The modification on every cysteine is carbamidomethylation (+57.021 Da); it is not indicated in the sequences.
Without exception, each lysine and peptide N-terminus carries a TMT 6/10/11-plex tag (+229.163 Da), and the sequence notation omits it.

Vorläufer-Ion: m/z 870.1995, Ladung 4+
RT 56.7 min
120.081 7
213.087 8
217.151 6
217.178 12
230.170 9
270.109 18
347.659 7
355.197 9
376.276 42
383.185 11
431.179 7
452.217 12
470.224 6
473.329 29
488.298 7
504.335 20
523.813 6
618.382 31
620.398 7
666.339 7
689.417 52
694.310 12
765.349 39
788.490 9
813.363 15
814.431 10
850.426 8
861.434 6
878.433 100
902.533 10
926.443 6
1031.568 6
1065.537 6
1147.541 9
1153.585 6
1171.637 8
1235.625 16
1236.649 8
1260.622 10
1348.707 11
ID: GM[+15.9949]MEALPDGLSVEDILNVLGM[+15.9949]ENVANQK
Estimated confidence: uncertain, 50%
Competing matches: GMM[+15.9949]EALPDGLSVEDILNVLGM[+15.9949]ENVANQK [uncertain, 50%]
Too few site-determining ions to place the modification firmly.
Precursor neutral mass: 3476.769 Da
Fragment annotation (best match): 213.087 is PD internal, 230.170 is whole tag, 270.109 is PDG internal, 376.276 is y1, 431.179 is SVED internal, 470.224 is PDGLS internal, 504.335 is y2, 618.382 is y3, 666.339 is y10-NH3++, 689.417 is y4, 694.310 is b4, 765.349 is b5, 788.490 is y5, 814.431 is b6-CH4SO, 878.433 is b6, 902.533 is y6, 1031.568 is y7, 1147.541 is b9, 1171.637 is y9-CH4SO, 1235.625 is y9, 1260.622 is b10, 1348.707 is y10

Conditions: This one is from Rattus norvegicus. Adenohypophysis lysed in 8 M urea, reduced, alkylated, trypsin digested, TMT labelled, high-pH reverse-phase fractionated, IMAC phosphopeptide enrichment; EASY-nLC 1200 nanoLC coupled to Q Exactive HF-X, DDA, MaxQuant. The sample: material: adenohypophysis; multiplexed conditions: negative control and GnRH (gonadorelin) treated. The peptides result from digestion with trypsin. Dissociation method: HCD.